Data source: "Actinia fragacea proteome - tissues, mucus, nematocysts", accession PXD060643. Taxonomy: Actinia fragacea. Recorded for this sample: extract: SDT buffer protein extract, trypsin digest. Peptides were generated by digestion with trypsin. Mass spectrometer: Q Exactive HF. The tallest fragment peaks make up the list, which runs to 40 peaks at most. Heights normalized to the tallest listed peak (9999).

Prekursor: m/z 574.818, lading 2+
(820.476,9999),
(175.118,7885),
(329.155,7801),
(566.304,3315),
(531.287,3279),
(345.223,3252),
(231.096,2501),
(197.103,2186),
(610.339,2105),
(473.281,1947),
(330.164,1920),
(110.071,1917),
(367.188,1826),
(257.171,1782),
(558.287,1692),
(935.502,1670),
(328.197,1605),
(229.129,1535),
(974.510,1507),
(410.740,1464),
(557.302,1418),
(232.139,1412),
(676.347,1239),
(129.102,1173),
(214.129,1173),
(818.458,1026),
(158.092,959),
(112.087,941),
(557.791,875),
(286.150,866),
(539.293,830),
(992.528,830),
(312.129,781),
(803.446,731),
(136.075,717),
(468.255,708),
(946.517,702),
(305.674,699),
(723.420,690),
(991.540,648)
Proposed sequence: GRDPLHGIQR
Conf.: 99%
Modifications: none
Chemical formula: C48H81N19O14
Calculated monoisotopic mass: 1147.6210 Da
Explained intensity: 70%
Order not shown by the fragments: G1-R2, I8-Q9
Peak labels: 110.071 is immonium H, 112.087 is immonium R-NH3, 158.092 is y1-NH3, 175.118 is y1, 197.103 is b2-NH3, 214.129 is b2, 286.150 is y2-NH3, 305.674 is y5(2+), 312.129 is b3-NH3, 329.155 is b3, 330.164 is b6-NH3(2+), 367.188 is b7(2+), 410.740 is y7(2+), 468.255 is y8(2+), 473.281 is y4, 539.293 is b5, 566.304 is prec-NH3(2+), 610.339 is y5, 676.347 is b6, 723.420 is y6, 803.446 is y7-NH3, 820.476 is y7, 935.502 is y8, 946.517 is a9, 974.510 is b9